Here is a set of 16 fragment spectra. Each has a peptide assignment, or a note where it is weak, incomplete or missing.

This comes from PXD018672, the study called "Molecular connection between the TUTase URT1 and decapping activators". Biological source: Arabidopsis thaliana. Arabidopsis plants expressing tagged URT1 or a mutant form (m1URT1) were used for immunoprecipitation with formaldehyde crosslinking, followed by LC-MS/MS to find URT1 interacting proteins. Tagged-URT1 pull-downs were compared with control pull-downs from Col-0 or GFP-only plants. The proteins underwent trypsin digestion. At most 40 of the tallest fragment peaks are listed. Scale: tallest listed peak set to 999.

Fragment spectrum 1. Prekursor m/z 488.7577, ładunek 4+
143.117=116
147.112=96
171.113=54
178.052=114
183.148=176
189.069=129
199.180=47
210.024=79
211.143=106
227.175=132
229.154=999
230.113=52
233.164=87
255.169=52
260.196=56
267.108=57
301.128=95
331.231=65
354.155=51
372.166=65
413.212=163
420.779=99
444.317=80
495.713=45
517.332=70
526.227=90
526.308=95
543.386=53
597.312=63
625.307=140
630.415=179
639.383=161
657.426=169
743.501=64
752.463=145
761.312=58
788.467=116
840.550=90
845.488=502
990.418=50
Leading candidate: TQKC(cam)ELDDPLILIHEK
Match confidence: fairly confident
Elemental formula: C85H142N22O28S
Theoretical neutral mass: 1951.0085 Da
Error: -3.5 ppm
Cleavages seen: 6 of 15
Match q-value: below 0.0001
Fragment assignments:
- 147.112: y1
- 230.113: b2
- 372.166: b6-17^2+
- 413.212: y3
- 495.713: b8^2+
- 639.383: y5
- 752.463: y6
- 990.418: b8

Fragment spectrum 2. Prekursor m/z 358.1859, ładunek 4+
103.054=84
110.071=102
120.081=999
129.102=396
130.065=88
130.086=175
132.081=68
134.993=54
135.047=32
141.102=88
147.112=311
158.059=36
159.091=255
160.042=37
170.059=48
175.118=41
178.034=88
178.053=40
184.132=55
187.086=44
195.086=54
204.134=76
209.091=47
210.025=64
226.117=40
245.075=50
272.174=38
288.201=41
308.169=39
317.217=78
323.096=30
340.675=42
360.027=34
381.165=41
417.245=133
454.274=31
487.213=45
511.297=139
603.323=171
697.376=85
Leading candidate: FNKDEVWGHLGK
Match confidence: confident
Elemental formula: C66H96N18O18
Theoretical neutral mass: 1428.7150 Da
Error: -0.4 ppm
Cleavages seen: 6 of 11
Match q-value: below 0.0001
Fragment assignments:
- 110.071: Imm-H
- 120.081: Imm-F
- 129.102: y1-18
- 130.086: y1-17
- 147.112: y1
- 159.091: Imm-W
- 195.086: internal GH
- 204.134: y2
- 245.075: internal DE
- 308.169: internal GHL
- 317.217: y3
- 340.675: y6-17^2+
- 381.165: internal WGH
- 454.274: y4
- 487.213: internal NKDE
- 511.297: y5
- 697.376: y6

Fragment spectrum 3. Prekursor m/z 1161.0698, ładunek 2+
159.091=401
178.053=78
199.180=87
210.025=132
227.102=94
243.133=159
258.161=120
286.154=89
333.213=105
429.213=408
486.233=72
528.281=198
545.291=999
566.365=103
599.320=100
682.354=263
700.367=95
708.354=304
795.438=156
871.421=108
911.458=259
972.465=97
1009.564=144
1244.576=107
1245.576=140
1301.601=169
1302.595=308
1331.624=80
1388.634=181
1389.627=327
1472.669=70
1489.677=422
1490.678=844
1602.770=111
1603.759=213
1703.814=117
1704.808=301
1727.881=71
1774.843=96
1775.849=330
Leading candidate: LEWVASISGGVSYTYYPDSVK
Match confidence: fairly confident
Elemental formula: C108H157N23O34
Theoretical neutral mass: 2320.1263 Da
Error: -0.6 ppm
Cleavages seen: 9 of 20
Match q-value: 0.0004
Fragment assignments:
- 159.091: Imm-W
- 243.133: b2
- 258.161: internal WV-28
- 286.154: internal WV
- 333.213: y3
- 429.213: b3
- 486.233: internal EWVA
- 528.281: b4
- 545.291: y5
- 599.320: b5
- 708.354: y6
- 871.421: y7
- 972.465: y8
- 1704.808: y16-18
- 1775.849: y17-18

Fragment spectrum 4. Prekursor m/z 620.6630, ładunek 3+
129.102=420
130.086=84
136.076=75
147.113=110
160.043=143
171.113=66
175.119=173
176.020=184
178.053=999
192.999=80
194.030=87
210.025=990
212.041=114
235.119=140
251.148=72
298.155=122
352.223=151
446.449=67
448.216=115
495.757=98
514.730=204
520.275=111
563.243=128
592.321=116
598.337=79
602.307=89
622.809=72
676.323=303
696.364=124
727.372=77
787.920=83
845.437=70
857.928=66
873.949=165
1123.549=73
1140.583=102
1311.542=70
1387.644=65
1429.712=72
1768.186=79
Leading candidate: IGDALHIGGGNKEGEHKK
Match confidence: fairly confident
Elemental formula: C79H130N26O26
Theoretical neutral mass: 1858.9650 Da
Error: +1.2 ppm
Cleavages seen: 7 of 17
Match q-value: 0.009
Fragment assignments:
- 129.102: y1-18
- 130.086: y1-17
- 147.113: y1
- 171.113: b2
- 598.337: y5
- 727.372: y6
- 787.920: y15^2+
- 845.437: y16^2+
- 873.949: y17^2+
- 1123.549: y11-17
- 1140.583: y11

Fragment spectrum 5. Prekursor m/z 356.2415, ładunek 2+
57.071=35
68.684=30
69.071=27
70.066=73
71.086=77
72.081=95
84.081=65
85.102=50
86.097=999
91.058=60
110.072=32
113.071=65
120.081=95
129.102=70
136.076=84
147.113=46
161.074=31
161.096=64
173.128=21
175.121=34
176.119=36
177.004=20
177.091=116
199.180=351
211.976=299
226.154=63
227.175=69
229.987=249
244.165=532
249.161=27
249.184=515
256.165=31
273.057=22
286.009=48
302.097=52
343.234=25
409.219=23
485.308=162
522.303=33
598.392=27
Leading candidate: IIAAVPK
Match confidence: confident
Elemental formula: C34H62N8O8
Theoretical neutral mass: 710.4691 Da
Error: -0.9 ppm
Cleavages seen: 5 of 6
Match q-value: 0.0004
Fragment assignments:
- 70.066: Imm-P
- 72.081: Imm-V
- 84.081: Imm-K-17
- 86.097: Imm-L/I
- 129.102: y1-18
- 147.113: y1
- 199.180: a2
- 226.154: y2-18
- 227.175: b2
- 244.165: y2
- 256.165: internal IAA
- 343.234: y3
- 485.308: y5
- 598.392: y6

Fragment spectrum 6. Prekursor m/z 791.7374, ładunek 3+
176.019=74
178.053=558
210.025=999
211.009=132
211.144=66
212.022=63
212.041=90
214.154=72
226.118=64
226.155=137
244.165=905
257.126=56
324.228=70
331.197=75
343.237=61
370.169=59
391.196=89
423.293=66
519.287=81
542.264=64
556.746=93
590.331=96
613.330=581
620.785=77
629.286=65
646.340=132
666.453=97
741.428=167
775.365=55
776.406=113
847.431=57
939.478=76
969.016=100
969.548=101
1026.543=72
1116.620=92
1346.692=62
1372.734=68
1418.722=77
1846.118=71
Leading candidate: QLHQDHNQQQFSSEPILVPK
Match confidence: fairly confident
Elemental formula: C104H161N31O33
Theoretical neutral mass: 2372.1873 Da
Error: +1.3 ppm
Cleavages seen: 6 of 19
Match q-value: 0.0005
Fragment assignments:
- 214.154: a2
- 226.155: y2-18
- 244.165: y2
- 324.228: internal PIL
- 343.237: y3
- 423.293: internal PILV
- 556.746: b9-17^2+
- 620.785: b10-17^2+
- 629.286: b10^2+
- 666.453: y6
- 969.548: y9
- 1116.620: y10
- 1372.734: y12

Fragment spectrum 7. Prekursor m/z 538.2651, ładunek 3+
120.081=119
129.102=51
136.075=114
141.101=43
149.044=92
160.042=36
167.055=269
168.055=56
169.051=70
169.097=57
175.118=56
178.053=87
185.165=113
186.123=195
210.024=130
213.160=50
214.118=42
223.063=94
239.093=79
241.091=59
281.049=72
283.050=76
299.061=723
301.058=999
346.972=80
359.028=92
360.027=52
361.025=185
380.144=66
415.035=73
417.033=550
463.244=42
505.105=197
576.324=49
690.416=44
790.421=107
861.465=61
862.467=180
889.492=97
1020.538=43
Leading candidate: NVTDYMVDVIC(cam)KR
Match confidence: fairly confident
Elemental formula: C68H113N19O22S2
Theoretical neutral mass: 1611.7749 Da
Error: -0.9 ppm
Cleavages seen: 7 of 12
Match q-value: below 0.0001
Fragment assignments:
- 136.075: Imm-Y
- 175.118: y1
- 186.123: a2
- 214.118: b2
- 463.244: y3
- 576.324: y4
- 790.421: y6
- 889.492: y7
- 1020.538: y8

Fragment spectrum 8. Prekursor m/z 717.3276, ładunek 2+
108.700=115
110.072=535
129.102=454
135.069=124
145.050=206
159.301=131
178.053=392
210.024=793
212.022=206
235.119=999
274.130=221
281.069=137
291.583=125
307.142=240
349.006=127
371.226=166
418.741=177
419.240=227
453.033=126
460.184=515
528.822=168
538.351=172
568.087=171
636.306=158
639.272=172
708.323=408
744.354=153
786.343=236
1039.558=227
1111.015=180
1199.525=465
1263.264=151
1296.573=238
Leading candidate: HPGQEVFSGSTC(cam)K
Match confidence: fairly confident
Elemental formula: C60H92N18O21S
Theoretical neutral mass: 1432.6405 Da
Error: +0.1 ppm
Cleavages seen: 5 of 12
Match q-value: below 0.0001
Fragment assignments:
- 110.072: Imm-H
- 129.102: y1-18
- 235.119: b2
- 274.130: b3-18
- 307.142: y2
- 639.272: y6
- 708.323: prec-18^2+
- 786.343: y7
- 1199.525: y11
- 1296.573: y12

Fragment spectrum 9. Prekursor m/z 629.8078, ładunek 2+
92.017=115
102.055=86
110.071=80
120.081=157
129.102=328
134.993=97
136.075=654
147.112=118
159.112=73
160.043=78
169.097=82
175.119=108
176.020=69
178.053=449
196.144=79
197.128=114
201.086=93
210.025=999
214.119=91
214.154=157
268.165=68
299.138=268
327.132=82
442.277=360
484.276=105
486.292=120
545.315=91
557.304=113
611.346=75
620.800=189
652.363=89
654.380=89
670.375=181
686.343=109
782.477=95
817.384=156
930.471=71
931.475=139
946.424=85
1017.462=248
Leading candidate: QLAEMEDPIGR
Match confidence: confident
Elemental formula: C52H87N15O19S
Theoretical neutral mass: 1257.6023 Da
Error: -1.0 ppm
Cleavages seen: 7 of 10
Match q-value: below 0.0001
Fragment assignments:
- 102.055: Imm-E
- 175.119: y1
- 214.154: a2
- 268.165: internal PIG
- 442.277: y4
- 557.304: y5
- 620.800: prec-18^2+
- 686.343: y6
- 817.384: y7
- 946.424: y8
- 1017.462: y9

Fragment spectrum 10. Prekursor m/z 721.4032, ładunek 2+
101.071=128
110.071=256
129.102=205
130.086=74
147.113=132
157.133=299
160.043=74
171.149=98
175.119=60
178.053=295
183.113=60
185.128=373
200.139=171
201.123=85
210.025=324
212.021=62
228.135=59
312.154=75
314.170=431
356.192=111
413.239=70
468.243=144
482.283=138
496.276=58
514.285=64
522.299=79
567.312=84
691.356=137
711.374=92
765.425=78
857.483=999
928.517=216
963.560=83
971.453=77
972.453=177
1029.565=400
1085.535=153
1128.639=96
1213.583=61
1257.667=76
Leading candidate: AIEVTAPGGGSLNKK
Match confidence: fairly confident
Elemental formula: C62H108N18O21
Theoretical neutral mass: 1440.7936 Da
Error: -1.2 ppm
Cleavages seen: 6 of 14
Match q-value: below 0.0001
Fragment assignments:
- 129.102: y1-18
- 130.086: y1-17
- 147.113: y1
- 157.133: a2
- 183.113: internal VT-18
- 185.128: b2
- 200.139: internal LN-28
- 201.123: internal VT
- 228.135: internal LN
- 314.170: b3
- 413.239: b4
- 496.276: b5-18
- 514.285: b5
- 567.312: b6-18
- 857.483: y9
- 928.517: y10
- 1029.565: y11
- 1128.639: y12
- 1257.667: y13

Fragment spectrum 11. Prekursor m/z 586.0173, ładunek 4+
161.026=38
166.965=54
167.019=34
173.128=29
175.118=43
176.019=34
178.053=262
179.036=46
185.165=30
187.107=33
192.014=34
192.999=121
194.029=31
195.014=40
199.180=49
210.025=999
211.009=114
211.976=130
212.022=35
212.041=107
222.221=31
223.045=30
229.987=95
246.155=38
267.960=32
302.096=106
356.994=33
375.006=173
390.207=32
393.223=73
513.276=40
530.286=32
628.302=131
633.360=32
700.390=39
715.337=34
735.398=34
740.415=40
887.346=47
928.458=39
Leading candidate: RGGIEDSKC(cam)YEC(cam)GELGHFAR
Match confidence: fairly confident
Elemental formula: C97H149N31O33S2
Theoretical neutral mass: 2340.0375 Da
Error: +1.1 ppm
Cleavages seen: 8 of 19
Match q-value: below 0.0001
Fragment assignments:
- 175.118: y1
- 246.155: y2
- 393.223: y3
- 513.276: b5
- 530.286: y4
- 628.302: b6
- 700.390: y6
- 715.337: b7

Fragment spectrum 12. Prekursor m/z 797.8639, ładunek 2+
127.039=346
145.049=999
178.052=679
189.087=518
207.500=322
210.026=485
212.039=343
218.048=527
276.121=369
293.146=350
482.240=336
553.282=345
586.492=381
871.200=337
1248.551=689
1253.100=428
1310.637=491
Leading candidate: TSSASEDSNANLAEAK
Match confidence: tentative
Fragment assignments:
- 189.087: b2
- 276.121: b3
- 1248.551: b13

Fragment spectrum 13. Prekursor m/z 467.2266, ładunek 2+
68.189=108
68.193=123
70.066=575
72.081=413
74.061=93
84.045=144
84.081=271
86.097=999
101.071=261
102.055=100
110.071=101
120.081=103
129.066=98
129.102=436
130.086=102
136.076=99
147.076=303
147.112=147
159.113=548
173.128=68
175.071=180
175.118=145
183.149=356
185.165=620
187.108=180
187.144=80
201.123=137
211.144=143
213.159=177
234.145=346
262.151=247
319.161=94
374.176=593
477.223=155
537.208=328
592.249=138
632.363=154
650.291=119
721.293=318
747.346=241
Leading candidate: SVPIC(cam)DSR
Match confidence: confident
Elemental formula: C37H64N12O14S
Theoretical neutral mass: 932.4386 Da
Error: +0.1 ppm
Cleavages seen: 5 of 7
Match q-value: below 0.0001
Fragment assignments:
- 70.066: Imm-P
- 72.081: Imm-V
- 86.097: Imm-L/I
- 159.113: a2
- 175.118: y1
- 183.149: internal PI-28
- 187.108: b2
- 211.144: internal PI
- 262.151: y2
- 374.176: y6^2+
- 537.208: y4
- 650.291: y5
- 747.346: y6

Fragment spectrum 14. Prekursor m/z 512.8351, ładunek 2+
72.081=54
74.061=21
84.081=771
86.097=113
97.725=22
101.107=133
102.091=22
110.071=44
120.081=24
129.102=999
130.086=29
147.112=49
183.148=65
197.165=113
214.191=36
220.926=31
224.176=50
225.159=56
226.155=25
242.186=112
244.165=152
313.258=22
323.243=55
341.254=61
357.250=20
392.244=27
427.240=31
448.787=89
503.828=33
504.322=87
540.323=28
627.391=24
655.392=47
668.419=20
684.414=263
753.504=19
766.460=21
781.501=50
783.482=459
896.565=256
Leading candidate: KLVGNRLPK
Match confidence: confident
Elemental formula: C46H85N15O11
Theoretical neutral mass: 1023.6553 Da
Error: +0.3 ppm
Cleavages seen: 7 of 8
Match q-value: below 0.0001
Fragment assignments:
- 72.081: Imm-V
- 84.081: Imm-K-17
- 86.097: Imm-L/I
- 101.107: a1
- 129.102: y1-18
- 130.086: y1-17
- 147.112: y1
- 214.191: a2
- 224.176: b2-18
- 225.159: b2-17
- 226.155: y2-18
- 242.186: b2
- 244.165: y2
- 313.258: a3
- 323.243: b3-18
- 341.254: b3
- 357.250: y3
- 392.244: y7^2+
- 427.240: internal VGNR
- 448.787: y8^2+
- 503.828: prec-18^2+
- 504.322: prec-17^2+
- 627.391: y5
- 668.419: b6
- 684.414: y6
- 753.504: a7
- 766.460: y7-17
- 781.501: b7
- 783.482: y7
- 896.565: y8

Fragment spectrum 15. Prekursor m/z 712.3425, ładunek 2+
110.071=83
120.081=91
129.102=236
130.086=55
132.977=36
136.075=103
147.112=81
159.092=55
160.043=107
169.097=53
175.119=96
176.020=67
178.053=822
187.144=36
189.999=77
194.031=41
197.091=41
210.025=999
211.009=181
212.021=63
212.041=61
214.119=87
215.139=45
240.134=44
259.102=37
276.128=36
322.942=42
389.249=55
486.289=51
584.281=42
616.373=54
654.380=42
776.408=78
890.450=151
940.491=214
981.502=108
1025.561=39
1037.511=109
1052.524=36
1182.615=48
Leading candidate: SGNQFNC(cam)GGLTIR
Match confidence: fairly confident
Elemental formula: C58H94N20O20S
Theoretical neutral mass: 1422.6674 Da
Error: +2.1 ppm
Cleavages seen: 7 of 12
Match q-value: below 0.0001
Fragment assignments:
- 120.081: Imm-F
- 175.119: y1
- 259.102: b3
- 389.249: y3
- 616.373: y6
- 776.408: y7
- 890.450: y8
- 1037.511: y9

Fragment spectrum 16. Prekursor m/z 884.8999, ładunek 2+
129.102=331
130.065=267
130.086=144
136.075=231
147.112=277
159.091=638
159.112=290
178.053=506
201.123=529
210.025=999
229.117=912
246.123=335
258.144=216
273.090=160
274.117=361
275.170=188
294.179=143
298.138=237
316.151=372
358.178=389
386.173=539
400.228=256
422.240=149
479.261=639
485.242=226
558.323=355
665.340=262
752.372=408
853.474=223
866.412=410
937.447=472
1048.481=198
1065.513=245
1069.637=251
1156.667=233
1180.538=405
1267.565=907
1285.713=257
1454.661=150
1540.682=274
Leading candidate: VESWSDQANSWGFQK
Match confidence: confident
Elemental formula: C79H109N21O26
Theoretical neutral mass: 1767.7853 Da
Error: -0.0 ppm
Cleavages seen: 13 of 14
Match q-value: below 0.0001
Fragment assignments:
- 129.102: y1-18
- 130.086: y1-17
- 147.112: y1
- 159.091: Imm-W
- 201.123: a2
- 229.117: b2
- 246.123: internal SW-28
- 258.144: y2-17
- 274.117: internal SW
- 275.170: y2
- 298.138: b3-18
- 316.151: b3
- 422.240: y3
- 479.261: y4
- 665.340: y5
- 752.372: y6
- 866.412: y7
- 937.447: y8
- 1048.481: y9-17
- 1065.513: y9
- 1180.538: y10
- 1267.565: y11
- 1540.682: y13